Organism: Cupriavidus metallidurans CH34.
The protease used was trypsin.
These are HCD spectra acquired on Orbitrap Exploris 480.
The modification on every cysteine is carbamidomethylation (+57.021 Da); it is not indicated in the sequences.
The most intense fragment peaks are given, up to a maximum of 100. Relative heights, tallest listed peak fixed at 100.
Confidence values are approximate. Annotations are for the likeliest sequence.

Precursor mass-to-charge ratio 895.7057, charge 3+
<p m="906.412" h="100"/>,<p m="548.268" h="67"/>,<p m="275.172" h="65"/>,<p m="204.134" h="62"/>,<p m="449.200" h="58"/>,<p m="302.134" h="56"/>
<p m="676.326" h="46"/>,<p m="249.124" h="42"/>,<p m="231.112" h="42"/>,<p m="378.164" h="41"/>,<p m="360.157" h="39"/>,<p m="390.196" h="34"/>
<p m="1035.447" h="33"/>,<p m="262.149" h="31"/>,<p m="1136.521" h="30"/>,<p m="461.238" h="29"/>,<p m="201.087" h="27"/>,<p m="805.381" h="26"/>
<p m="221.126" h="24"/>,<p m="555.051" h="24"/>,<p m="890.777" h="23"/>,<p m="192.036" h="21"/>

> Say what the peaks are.
204.134 is y2 +GK, 275.172 is y3 +A, 390.196 is y4 +D, 461.238 is y5 +A, 676.326 is y7 +QS, 805.381 is y8 +E, 906.412 is y9 +T, 1035.447 is y10 +E, 1136.521 is y11 +T, 249.124 is b2 +FT, 378.164 is b3 +E, 449.200 is b4 +A, 548.268 is b5 +V, 231.112 is b2-H2O, 360.157 is b3-H2O, 221.126 is a2, 201.087 is internal EA, 302.134 is internal TEA

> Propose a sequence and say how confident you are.
FTEAVGGGGANEDDDNTETEQSADAGK [very high]

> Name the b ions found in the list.
b2, b3, b4 and b5.

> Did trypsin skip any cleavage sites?
It has none.

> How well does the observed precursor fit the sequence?
Error in ppm: -0.2 (calculated m/z 895.7059).

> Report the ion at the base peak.
That's y9 at m/z 906.412, in other words the last 9 residues (TEQSADAGK), charge 1+.